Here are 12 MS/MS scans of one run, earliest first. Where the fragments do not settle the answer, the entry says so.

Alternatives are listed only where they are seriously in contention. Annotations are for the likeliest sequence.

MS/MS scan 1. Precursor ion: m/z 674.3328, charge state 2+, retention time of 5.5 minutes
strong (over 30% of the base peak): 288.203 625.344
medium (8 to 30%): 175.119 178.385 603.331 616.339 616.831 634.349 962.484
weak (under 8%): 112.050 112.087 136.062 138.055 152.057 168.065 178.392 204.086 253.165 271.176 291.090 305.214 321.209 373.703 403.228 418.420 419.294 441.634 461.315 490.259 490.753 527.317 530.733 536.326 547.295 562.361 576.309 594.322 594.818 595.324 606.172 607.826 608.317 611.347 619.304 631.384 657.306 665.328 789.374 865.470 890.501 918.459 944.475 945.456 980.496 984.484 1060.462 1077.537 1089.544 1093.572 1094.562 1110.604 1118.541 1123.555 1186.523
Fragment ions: 112.087 -> imm(R-17) | 175.119 -> y1 | 271.176 -> y2-17 | 288.203 -> y2 | 305.214 -> intact tag | 403.228 -> y3 | 461.315 -> b1 | 530.733 -> b6^2 | 562.361 -> b2 | 619.304 -> y5 | 625.344 -> prec-98^2 | 631.384 -> b3-98 | 665.328 -> prec-18^2 | 789.374 -> y7-98 | 962.484 -> b6-98 | 1060.462 -> b6
Call: [+304.2071]-RTS[+79.9663]SEDLR
Posterior probability: 90%
Intensity explained: 55%
Species: Mus musculus

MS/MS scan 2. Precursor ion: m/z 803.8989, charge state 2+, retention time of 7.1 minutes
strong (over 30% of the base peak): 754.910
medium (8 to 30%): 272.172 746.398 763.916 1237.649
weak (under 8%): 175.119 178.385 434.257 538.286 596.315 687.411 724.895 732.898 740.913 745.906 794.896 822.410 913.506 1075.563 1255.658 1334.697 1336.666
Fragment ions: 175.119 -> y1 | 272.172 -> y2 | 434.257 -> b1 | 538.286 -> y10-98^2 | 596.315 -> y6-98 | 687.411 -> b3 | 754.910 -> prec-98^2 | 794.896 -> prec-18^2 | 822.410 -> y8-98 | 913.506 -> b5 | 1075.563 -> y10-98 | 1237.649 -> b9-98 | 1334.697 -> b10-98
Call: [+304.2071]-EPRPETPGS[+79.9663]PR
Posterior probability: 98%
Intensity explained: 81%
Species: Mus musculus

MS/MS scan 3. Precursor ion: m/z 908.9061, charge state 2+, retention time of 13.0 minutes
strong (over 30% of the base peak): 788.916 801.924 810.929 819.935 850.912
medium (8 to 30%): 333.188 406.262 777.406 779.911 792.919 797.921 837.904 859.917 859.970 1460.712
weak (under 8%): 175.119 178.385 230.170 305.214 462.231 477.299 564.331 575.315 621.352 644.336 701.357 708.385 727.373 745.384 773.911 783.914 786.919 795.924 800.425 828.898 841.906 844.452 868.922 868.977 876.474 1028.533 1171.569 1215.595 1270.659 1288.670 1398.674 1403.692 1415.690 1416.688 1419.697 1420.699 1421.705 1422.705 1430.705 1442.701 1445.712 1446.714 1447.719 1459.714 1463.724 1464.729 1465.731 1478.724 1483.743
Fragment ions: 175.119 -> y1 | 305.214 -> intact tag | 333.188 -> y3 | 406.262 -> b1 | 462.231 -> y4 | 477.299 -> b2 | 564.331 -> b3 | 575.315 -> y5 | 621.352 -> b4 | 644.336 -> y6-98 | 708.385 -> b5 | 745.384 -> y7-98 | 777.406 -> b6-98 | 844.452 -> y8-98 | 859.917 -> prec-98^2 | 876.474 -> b7-98
Call: [+304.2071]-TASGSS[+79.9663]VTS[+79.9663]LEGTR
Posterior probability: 90%
Not ruled out: [+304.2071]-TASGS[+79.9663]SVTS[+79.9663]LEGTR [5%]
The peaks do not settle the modification site.
Intensity explained: 16%
Species: Mus musculus

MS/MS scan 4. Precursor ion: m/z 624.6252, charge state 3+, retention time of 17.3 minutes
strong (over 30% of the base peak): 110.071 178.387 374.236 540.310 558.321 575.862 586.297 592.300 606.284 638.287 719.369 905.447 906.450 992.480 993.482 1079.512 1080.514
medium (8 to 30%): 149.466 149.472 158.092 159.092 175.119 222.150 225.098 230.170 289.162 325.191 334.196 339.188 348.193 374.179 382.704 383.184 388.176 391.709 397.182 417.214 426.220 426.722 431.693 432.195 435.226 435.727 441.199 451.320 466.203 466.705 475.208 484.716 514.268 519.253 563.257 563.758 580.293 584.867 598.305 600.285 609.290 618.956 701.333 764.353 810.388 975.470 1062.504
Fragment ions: 110.071 -> imm(H) | 158.092 -> y1-17 | 159.092 -> imm(W) | 175.119 -> y1 | 225.098 -> int. SH | 289.162 -> y3 | 348.193 -> b4-98^2 | 388.176 -> b4-18^2 | 391.709 -> b5-98^2 | 397.182 -> b4^2 | 431.693 -> b5-18^2 | 435.226 -> b6-98^2 | 435.727 -> b6-98^2 isotope | 475.208 -> b6-18^2 | 519.253 -> y5 | 558.321 -> b3-98 | 606.284 -> y6 | 638.287 -> b3-18 | 719.369 -> y7 | 905.447 -> y8 | 992.480 -> y9 | 1079.512 -> y10
Call: [+304.2071]-S[+79.9663]PSHSSWLSTEGGR
Posterior probability: 99%
Intensity explained: 42%
Species: Mus musculus

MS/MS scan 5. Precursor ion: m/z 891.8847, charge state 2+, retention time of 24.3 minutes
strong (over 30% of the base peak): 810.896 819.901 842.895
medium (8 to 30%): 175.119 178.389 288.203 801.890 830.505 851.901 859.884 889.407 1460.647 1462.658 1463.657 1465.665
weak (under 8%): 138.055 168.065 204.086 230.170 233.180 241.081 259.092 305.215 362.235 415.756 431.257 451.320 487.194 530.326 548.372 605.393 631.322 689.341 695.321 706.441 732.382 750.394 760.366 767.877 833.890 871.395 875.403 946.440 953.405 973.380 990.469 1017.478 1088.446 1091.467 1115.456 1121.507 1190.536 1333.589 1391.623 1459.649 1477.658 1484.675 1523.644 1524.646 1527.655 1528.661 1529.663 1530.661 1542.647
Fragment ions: 175.119 -> y1 | 288.203 -> y2 | 305.215 -> intact tag | 362.235 -> b1 | 431.257 -> b2-98 | 530.326 -> b3-98 | 631.322 -> y5-64 | 695.321 -> y5 | 732.382 -> b5-98 | 760.366 -> y6-64 | 842.895 -> prec-98^2 | 859.884 -> prec-64^2 | 889.407 -> y7-64 | 953.405 -> y7 | 990.469 -> b7-98 | 1088.446 -> b7 | 1091.467 -> y9-64 | 1121.507 -> b8-98 | 1190.536 -> y10-64
Call: [+304.2071]-GS[+79.9663]VSDEEMM[+15.9949]ELR
Posterior probability: 85%
Not ruled out: [+304.2071]-GS[+79.9663]VSDEEM[+15.9949]MELR [15%]
The peaks do not settle the modification site.
Intensity explained: 29%
Species: Mus musculus

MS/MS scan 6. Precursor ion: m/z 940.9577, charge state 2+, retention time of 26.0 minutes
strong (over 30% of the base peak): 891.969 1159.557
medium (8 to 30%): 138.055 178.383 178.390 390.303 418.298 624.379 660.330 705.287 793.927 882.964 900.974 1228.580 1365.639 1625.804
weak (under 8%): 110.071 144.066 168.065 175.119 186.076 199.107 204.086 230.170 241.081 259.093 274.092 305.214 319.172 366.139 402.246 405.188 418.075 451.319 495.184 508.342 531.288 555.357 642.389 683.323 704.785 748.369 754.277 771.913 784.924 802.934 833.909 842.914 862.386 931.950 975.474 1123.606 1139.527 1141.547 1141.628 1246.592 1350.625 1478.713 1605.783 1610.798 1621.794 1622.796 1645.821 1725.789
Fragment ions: 110.071 -> imm(H) | 175.119 -> y1 | 241.081 -> int. EE-18 | 259.093 -> int. EE | 305.214 -> intact tag | 390.303 -> a1 | 402.246 -> y3 | 418.298 -> b1 | 531.288 -> y4 | 555.357 -> b2 | 624.379 -> b3-98 | 660.330 -> y5 | 683.323 -> y12-98^2 | 748.369 -> b11-98^2 | 862.386 -> y7 | 891.969 -> prec-98^2 | 931.950 -> prec-18^2 | 975.474 -> y8 | 1123.606 -> b8-98 | 1141.547 -> y10-18 | 1159.557 -> y10 | 1228.580 -> y11-98 | 1350.625 -> b9 | 1365.639 -> y12-98
Call: [+304.2071]-LHS[+79.9663]PSLSDEENLR
Posterior probability: 98%
Intensity explained: 55%
Species: Mus musculus

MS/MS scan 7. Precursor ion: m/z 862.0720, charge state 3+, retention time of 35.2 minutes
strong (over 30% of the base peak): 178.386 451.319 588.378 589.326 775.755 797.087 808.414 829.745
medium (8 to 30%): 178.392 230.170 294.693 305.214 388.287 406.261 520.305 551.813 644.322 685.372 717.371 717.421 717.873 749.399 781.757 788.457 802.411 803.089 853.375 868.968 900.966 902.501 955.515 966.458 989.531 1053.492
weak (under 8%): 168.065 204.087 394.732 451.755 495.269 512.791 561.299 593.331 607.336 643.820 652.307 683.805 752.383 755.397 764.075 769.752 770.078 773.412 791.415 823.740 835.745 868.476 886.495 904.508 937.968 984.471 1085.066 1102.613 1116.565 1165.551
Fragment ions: 294.693 -> y2^2 | 305.214 -> intact tag | 394.732 -> y4^2 | 406.261 -> b1 | 451.319 -> y1 | 451.755 -> y5^2 | 495.269 -> y6^2 | 520.305 -> b2 | 551.813 -> y7^2 | 588.378 -> y2 | 589.326 -> b3-98 | 685.372 -> y10-64^2 | 717.371 -> y10^2 | 717.421 -> y3 | 717.873 -> y10^2 isotope | 773.412 -> b5-98 | 788.457 -> y4 | 853.375 -> b5-18 | 886.495 -> b6-98 | 902.501 -> y5 | 966.458 -> b6-18 | 984.471 -> b6 | 989.531 -> y6 | 1053.492 -> b7-98 | 1102.613 -> y7
Call: [+304.2071]-TNS[+79.9663]PSIS[+79.9663]PSM[+15.9949]LSNAEHK[+304.2071]
Posterior probability: 85%
Not ruled out: [+304.2071]-TNSPS[+79.9663]IS[+79.9663]PSM[+15.9949]LSNAEHK[+304.2071] [10%]
The peaks do not settle the modification site.
Intensity explained: 38%
Species: Mus musculus

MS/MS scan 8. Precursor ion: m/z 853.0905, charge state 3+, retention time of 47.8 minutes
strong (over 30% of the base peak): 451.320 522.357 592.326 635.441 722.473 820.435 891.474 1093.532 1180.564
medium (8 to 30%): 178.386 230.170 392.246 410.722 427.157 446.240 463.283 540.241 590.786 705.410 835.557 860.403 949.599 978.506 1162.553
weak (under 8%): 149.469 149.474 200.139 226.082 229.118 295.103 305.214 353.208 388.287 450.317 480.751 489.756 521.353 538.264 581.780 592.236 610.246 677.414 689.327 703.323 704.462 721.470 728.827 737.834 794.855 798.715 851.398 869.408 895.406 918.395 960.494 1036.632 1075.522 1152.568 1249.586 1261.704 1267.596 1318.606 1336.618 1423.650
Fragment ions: 229.118 -> int. LD | 305.214 -> intact tag | 392.246 -> b1 | 451.320 -> y1 | 463.283 -> b2 | 522.357 -> y2 | 592.326 -> b3 | 635.441 -> y3 | 677.414 -> a4 | 704.462 -> y4-18 | 705.410 -> b4 | 722.473 -> y4 | 820.435 -> b5 | 835.557 -> y5 | 860.403 -> y14-18^2 | 869.408 -> y14^2 | 891.474 -> b6 | 949.599 -> y6 | 960.494 -> b7-18 | 978.506 -> b7 | 1036.632 -> y7 | 1075.522 -> b8-18 | 1093.532 -> b8 | 1152.568 -> a9 | 1162.553 -> b9-18 | 1180.564 -> b9 | 1249.586 -> b10-18 | 1267.596 -> b10 | 1336.618 -> b11-98 | 1423.650 -> b12-98
Call: [+304.2071]-SAELDASDSSS[+79.9663]SSNLSLAK[+304.2071]
Posterior probability: 60%
Not ruled out: [+304.2071]-SAELDASDSSSS[+79.9663]SNLSLAK[+304.2071] [30%]
The peaks do not settle the modification site.
Species: Mus musculus

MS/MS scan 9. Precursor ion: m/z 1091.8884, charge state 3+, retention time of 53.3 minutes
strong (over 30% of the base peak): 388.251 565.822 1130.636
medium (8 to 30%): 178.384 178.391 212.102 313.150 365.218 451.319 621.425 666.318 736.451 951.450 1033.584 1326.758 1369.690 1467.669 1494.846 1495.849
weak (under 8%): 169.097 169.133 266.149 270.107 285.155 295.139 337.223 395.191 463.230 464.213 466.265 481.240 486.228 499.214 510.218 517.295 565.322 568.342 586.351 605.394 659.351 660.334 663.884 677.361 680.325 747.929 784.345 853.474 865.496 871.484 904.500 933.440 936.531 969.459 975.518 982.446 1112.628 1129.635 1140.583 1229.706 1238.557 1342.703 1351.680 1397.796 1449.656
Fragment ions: 169.097 -> int. PA | 212.102 -> int. PN | 266.149 -> int. PAP | 270.107 -> int. PGD | 295.139 -> int. PNT-18 | 313.150 -> int. PNT | 365.218 -> int. PAPV | 395.191 -> int. PPAE | 451.319 -> y1 | 481.240 -> int. PNTPA | 486.228 -> b1 | 499.214 -> int. PGDTQ | 510.218 -> int. PPAED | 517.295 -> y7^2 | 565.822 -> y8^2 | 586.351 -> b3-98 | 621.425 -> y3 | 663.884 -> y10^2 | 666.318 -> b3-18 | 736.451 -> y4 | 747.929 -> y12^2 | 865.496 -> y5 | 871.484 -> b6-98 | 936.531 -> y6 | 951.450 -> b6-18 | 969.459 -> b6 | 1033.584 -> y7 | 1112.628 -> y8-18 | 1130.636 -> y8 | 1140.583 -> b9-98 | 1229.706 -> y9 | 1238.557 -> b9 | 1326.758 -> y10 | 1369.690 -> b11-98 | 1397.796 -> y11 | 1449.656 -> b11-18 | 1467.669 -> b11 | 1494.846 -> y12 | 1495.849 -> y12 isotope
Call: [+304.2071]-T[+79.9663]PTPSTPGDTQPNTPAPVPPAEDGIK[+304.2071]
Posterior probability: 99%
Intensity explained: 75%
Species: Mus musculus

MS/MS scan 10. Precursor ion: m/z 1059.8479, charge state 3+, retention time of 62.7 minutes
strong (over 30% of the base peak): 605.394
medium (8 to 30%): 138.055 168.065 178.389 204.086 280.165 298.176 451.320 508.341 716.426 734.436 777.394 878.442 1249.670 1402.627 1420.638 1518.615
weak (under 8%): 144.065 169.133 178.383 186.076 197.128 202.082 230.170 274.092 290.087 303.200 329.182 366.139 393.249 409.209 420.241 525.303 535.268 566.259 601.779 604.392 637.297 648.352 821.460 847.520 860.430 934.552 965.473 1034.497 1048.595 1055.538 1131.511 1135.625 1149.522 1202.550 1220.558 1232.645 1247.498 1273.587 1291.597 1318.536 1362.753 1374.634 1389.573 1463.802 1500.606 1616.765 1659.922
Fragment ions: 169.133 -> int. PV-28 | 197.128 -> int. PV | 202.082 -> int. NS | 280.165 -> int. PVT-18 | 298.176 -> int. PVT | 303.200 -> y3^2 | 329.182 -> int. TIN | 420.241 -> b1 | 451.320 -> y1 | 508.341 -> y2 | 525.303 -> int. PVTIN | 535.268 -> b2 | 605.394 -> y3 | 648.352 -> b3 | 716.426 -> y4-18 | 734.436 -> y4 | 777.394 -> b4 | 821.460 -> y13-18^2 | 847.520 -> y5 | 860.430 -> b5-18 | 878.442 -> b5 | 934.552 -> y6 | 965.473 -> b6 | 1034.497 -> b7-98 | 1048.595 -> y7 | 1135.625 -> y8 | 1149.522 -> b8-98 | 1220.558 -> b9-98 | 1232.645 -> y9-17 | 1247.498 -> b8 | 1249.670 -> y9 | 1291.597 -> b10-98 | 1318.536 -> b9 | 1362.753 -> y10 | 1389.573 -> b10 | 1420.638 -> b11-98 | 1463.802 -> y11 | 1500.606 -> b11-18 | 1518.615 -> b11 | 1616.765 -> b13-98 | 1659.922 -> y13
Call: [+304.2071]-DDLETSS[+79.9663]DAAEPVTINSNSLEPGK[+304.2071]
Posterior probability: 85%
Not ruled out: [+304.2071]-DDLETS[+79.9663]SDAAEPVTINSNSLEPGK[+304.2071] [10%]
The peaks do not settle the modification site.
Intensity explained: 70%
Species: Mus musculus

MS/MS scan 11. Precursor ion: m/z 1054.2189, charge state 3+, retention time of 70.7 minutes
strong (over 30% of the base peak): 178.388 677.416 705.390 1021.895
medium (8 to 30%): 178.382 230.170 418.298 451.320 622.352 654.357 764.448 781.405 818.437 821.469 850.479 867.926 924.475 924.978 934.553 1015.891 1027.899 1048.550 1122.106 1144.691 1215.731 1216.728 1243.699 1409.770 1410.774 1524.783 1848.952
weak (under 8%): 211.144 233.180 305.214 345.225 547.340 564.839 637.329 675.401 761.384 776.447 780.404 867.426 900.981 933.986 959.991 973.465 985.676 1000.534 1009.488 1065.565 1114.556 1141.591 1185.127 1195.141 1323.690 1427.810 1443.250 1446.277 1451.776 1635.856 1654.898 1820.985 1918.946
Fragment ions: 305.214 -> intact tag | 418.298 -> b1 | 451.320 -> y1 | 547.340 -> b2 | 564.839 -> b7^2 | 622.352 -> b8^2 | 675.401 -> b3 | 677.416 -> y3 | 705.390 -> b10-98^2 | 764.448 -> y4 | 776.447 -> b4 | 818.437 -> b12-98^2 | 821.469 -> y5 | 867.426 -> b12^2 | 867.926 -> b12^2 isotope | 924.475 -> b14-98^2 | 924.978 -> b14-98^2 isotope | 934.553 -> y6 | 959.991 -> b15-98^2 | 973.465 -> b14^2 | 1048.550 -> prec-17^3 | 1144.691 -> y8 | 1215.731 -> y9 | 1216.728 -> y9 isotope | 1243.699 -> b8 | 1409.770 -> b10-98 | 1410.774 -> y11-17 | 1427.810 -> y11 | 1635.856 -> b12-98
Call: [+304.2071]-LEQTPVRDPS[+79.9663]PEPDAPLLGSPEK[+304.2071]
Posterior probability: 99%
Intensity explained: 45%
Species: Mus musculus

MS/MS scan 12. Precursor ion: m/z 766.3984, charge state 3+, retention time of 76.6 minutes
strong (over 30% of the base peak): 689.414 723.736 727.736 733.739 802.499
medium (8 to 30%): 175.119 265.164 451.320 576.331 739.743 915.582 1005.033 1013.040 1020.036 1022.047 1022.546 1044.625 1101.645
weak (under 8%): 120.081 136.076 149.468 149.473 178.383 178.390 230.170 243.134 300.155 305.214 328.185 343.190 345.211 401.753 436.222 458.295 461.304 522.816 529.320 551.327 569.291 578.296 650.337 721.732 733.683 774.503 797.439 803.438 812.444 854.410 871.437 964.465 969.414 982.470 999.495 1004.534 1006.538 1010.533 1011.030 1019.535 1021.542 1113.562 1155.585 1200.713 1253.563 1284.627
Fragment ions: 175.119 -> y1 | 243.134 -> int. LE | 265.164 -> y4^2 | 300.155 -> int. LEG | 305.214 -> intact tag | 328.185 -> int. VDL | 343.190 -> y6-98^2 | 436.222 -> y8-98^2 | 461.304 -> b2 | 529.320 -> y4 | 576.331 -> b3 | 578.296 -> y11-98^2 | 689.414 -> b4 | 733.739 -> prec-98^3 | 774.503 -> a5 | 802.499 -> b5 | 812.444 -> y15-98^2 | 871.437 -> y8-98 | 915.582 -> b6 | 969.414 -> y8 | 999.495 -> y9-98 | 1013.040 -> b17-98^2 | 1044.625 -> b7 | 1101.645 -> b8 | 1155.585 -> y11-98 | 1200.713 -> b9 | 1253.563 -> y11 | 1284.627 -> y12-98
Call: [+304.2071]-GVDLLLEGVQGESS[+79.9663]PTRR
Posterior probability: 85%
Not ruled out: [+304.2071]-GVDLLLEGVQGES[+79.9663]SPTRR [15%]
The peaks do not settle the modification site.
Intensity explained: 52%
Species: Mus musculus

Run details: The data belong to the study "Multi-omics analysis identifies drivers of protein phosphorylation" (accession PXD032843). The biological material was derived from Mus musculus. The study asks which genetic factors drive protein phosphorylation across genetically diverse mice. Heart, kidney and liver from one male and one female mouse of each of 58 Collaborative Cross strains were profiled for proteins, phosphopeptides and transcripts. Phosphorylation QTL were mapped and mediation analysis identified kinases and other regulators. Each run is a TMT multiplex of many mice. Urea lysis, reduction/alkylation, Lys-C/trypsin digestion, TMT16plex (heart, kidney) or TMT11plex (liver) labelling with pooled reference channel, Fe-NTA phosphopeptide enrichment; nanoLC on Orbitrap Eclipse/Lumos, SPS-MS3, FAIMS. Recorded for this sample: strain: Collaborative Cross strains (mixed in multiplex); material: kidney; treatment: fasted 6 hours; extract: Fe-NTA phosphopeptide enrichment; multiplexed samples: male and female mice of 58 Collaborative Cross strains plus pooled reference. The digesting enzyme was trypsin. Ion dissociation was performed by HCD.